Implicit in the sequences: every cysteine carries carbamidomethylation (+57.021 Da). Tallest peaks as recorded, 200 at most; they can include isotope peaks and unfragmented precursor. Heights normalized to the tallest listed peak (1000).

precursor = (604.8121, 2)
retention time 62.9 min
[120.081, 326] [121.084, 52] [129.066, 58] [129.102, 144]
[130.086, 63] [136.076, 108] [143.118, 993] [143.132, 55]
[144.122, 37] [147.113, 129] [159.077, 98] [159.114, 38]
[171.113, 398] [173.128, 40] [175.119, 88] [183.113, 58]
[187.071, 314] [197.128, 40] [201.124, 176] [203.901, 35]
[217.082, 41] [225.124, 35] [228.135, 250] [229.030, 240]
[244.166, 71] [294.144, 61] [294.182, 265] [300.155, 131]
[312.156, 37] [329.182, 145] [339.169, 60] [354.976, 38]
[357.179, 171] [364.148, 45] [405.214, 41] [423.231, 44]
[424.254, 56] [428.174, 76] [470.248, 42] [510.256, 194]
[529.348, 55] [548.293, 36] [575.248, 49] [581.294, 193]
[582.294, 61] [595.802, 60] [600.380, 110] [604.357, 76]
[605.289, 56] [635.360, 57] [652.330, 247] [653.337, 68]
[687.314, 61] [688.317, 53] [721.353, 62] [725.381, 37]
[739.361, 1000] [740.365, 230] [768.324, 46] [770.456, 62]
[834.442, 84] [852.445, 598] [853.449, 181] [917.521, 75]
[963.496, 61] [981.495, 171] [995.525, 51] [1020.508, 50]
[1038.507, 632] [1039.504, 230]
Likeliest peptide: GLGEISAASEFK (confidence 99%)
Mods: none | Theoretical neutral mass: 1207.6085 Da | Mass error: +1.0 ppm | Matched intensity: 80% | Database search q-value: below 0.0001 | From protein: Neural cell adhesion molecule 1 (NCAM1, P13591) | Protein positions: 593-604 | Taxon: Homo sapiens | Order taken from the database: G1-L2
Ions assigned: 147.11 -> y1 | 294.18 -> y2 | 423.23 -> y3 | 510.26 -> y4 | 581.29 -> y5 | 652.33 -> y6 | 739.36 -> y7 | 852.45 -> y8 | 981.50 -> y9 | 1038.51 -> y10 | 171.11 -> b2 | 228.14 -> b3 | 357.18 -> b4 | 129.10 -> y1-H2O | 130.09 -> y1-NH3 | 405.21 -> y3-H2O | 721.35 -> y7-H2O | 834.44 -> y8-H2O | 1020.51 -> y10-H2O | 339.17 -> b4-H2O | 143.12 -> a2 | 329.18 -> a4 | 595.80 -> prec-H2O^2 | 159.08 -> SA internal | 173.13 -> IS-CO internal | 183.11 -> IS-H2O internal | 187.07 -> GE internal | 201.12 -> IS internal | 217.08 -> SE internal | 300.16 -> LGE internal | 364.15 -> SEF internal | 120.08 -> immonium F | 121.08 -> immonium F isotope | 144.12 -> a2 isotope | 582.29 -> y5 isotope | 653.34 -> y6 isotope | 740.37 -> y7 isotope | 853.45 -> y8 isotope | 1039.50 -> y10 isotope

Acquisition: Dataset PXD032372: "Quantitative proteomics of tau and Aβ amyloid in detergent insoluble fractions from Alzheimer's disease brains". Taxon: Homo sapiens. Conditions of this sample: material: frontal cortex; clinical group: Alzheimer's disease. enzyme=trypsin. Instrument used: Orbitrap Eclipse. Fragmentation used: HCD.